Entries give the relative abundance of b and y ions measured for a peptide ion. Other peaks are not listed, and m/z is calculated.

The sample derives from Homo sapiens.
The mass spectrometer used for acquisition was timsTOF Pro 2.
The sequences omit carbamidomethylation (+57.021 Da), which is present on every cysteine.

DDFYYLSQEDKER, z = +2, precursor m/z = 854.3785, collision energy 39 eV
	378.130 (I=1000) <b3>
	541.193 (I=406) <b4>
	547.283 (I=231) <y4>
	676.326 (I=472) <y5>
	704.256 (I=374) <b5>
	804.385 (I=593) <y6>
	817.340 (I=253) <b6>
	891.417 (I=472) <y7>
	1004.501 (I=549) <y8>
	1167.564 (I=681) <y9>

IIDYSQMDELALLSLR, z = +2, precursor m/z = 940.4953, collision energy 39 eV
	288.203 (I=560) <y2>
	342.202 (I=490) <b3>
	375.235 (I=710) <y3>
	488.319 (I=730) <y4>
	505.266 (I=450) <b4>
	592.298 (I=200) <b5>
	601.403 (I=1000) <y5>
	672.440 (I=500) <y6>
	720.356 (I=730) <b6>
	785.524 (I=360) <y7>
	851.397 (I=440) <b7>
	914.567 (I=390) <y8>
	966.424 (I=100) <b8>
	1029.594 (I=390) <y9>
	1095.466 (I=110) <b9>
	1160.634 (I=380) <y10>
	1208.550 (I=370) <b10>
	1279.588 (I=280) <b11>
	1288.693 (I=270) <y11>
	1375.725 (I=220) <y12>
	1392.672 (I=450) <b12>
	1653.815 (I=110) <y14>

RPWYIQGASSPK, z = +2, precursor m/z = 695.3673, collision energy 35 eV
	418.230 (I=672) <y4>
	674.347 (I=513) <y7>
	716.388 (I=637) <b5>
	901.468 (I=637) <b7>
	1146.569 (I=1000) <b10>

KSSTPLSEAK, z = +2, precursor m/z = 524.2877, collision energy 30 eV
	404.214 (I=1000) <b4>
	434.225 (I=522) <y4>
	614.351 (I=641) <b6>
	644.361 (I=685) <y6>
	701.383 (I=815) <b7>
	745.409 (I=359) <y7>
	830.425 (I=130) <b8>
	832.441 (I=707) <y8>
	919.473 (I=554) <y9>

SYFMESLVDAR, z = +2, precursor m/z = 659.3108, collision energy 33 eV
	246.156 (I=386) <y2>
	251.103 (I=224) <b2>
	361.183 (I=170) <y3>
	398.171 (I=313) <b3>
	460.251 (I=603) <y4>
	529.212 (I=228) <b4>
	573.336 (I=212) <y5>
	658.254 (I=351) <b5>
	660.367 (I=321) <y6>
	745.286 (I=166) <b6>
	789.410 (I=1000) <y7>
	858.370 (I=193) <b7>
	920.451 (I=471) <y8>
	1067.519 (I=425) <y9>

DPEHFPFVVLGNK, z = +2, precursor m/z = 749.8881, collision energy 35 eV
	318.177 (I=580) <y3>
	431.261 (I=386) <y4>
	479.188 (I=693) <b4>
	530.330 (I=1000) <y5>
	626.257 (I=670) <b5>
	629.398 (I=852) <y6>
	776.466 (I=114) <y7>
	873.519 (I=648) <y8>
	969.446 (I=295) <b8>
	1020.588 (I=830) <y9>
	1068.515 (I=568) <b9>
	1157.647 (I=511) <y10>
	1181.599 (I=125) <b10>

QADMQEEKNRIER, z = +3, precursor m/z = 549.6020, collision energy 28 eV
	408.246 (I=286) <y6(2+)>
	472.767 (I=438) <y7(2+)>
	480.708 (I=116) <b8(2+)>
	537.289 (I=491) <y8(2+)>
	601.318 (I=946) <y9(2+)>
	666.838 (I=768) <y10(2+)>
	687.390 (I=94) <y5>
	724.352 (I=1000) <y11(2+)>
	736.844 (I=143) <b12(2+)>
	759.870 (I=978) <y12(2+)>